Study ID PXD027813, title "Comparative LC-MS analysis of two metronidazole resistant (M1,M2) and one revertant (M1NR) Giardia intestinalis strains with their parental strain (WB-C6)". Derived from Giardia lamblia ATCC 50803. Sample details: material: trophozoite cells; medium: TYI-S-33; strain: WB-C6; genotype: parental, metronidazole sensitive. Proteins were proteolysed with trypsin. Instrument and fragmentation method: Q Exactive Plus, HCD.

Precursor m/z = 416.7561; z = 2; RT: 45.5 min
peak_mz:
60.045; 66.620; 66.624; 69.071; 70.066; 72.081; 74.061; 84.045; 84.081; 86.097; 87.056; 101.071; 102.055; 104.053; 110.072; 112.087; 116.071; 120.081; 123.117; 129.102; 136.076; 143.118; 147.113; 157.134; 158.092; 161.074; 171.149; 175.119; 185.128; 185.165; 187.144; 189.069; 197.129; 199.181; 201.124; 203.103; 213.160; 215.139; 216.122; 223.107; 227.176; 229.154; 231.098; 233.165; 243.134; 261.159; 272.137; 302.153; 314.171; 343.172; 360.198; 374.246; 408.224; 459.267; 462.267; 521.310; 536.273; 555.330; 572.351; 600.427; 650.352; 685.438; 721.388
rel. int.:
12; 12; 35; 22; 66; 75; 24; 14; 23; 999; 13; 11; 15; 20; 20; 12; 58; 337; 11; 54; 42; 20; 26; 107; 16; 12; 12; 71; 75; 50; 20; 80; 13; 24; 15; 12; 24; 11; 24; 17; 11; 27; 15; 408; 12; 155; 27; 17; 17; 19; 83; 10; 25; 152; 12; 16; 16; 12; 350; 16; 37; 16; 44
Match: FIIVANR (firm)
Calculated monoisotopic mass: 831.4967 Da
Error: +1.2 ppm
Explained intensity: 72%
Bond coverage: 5 of 6
Fragment assignments:
m/z 86.097: imm(L/I)
m/z 233.165: a2
m/z 572.351: y5
m/z 120.081: imm(F)
m/z 261.159: b2
m/z 459.267: y4
m/z 360.198: y3
m/z 72.081: imm(V)
m/z 175.119: y1
m/z 185.165: internal IV-CO
m/z 272.137: y2-NH3
m/z 199.181: internal II-CO
m/z 213.160: internal IV
m/z 343.172: y3-NH3
m/z 158.092: y1-NH3
m/z 685.438: y6
m/z 87.056: imm(N)
m/z 555.330: y5-NH3
m/z 112.087: imm(R-NH3)
m/z 227.176: internal II
m/z 374.246: b3
Probably co-isolated: IAELFNK, 2+, precursor 417.74. Ions: y1 147.113, b2 185.128, b3 314.171, y3 408.224, y4 521.310, y5 650.352, y6 721.388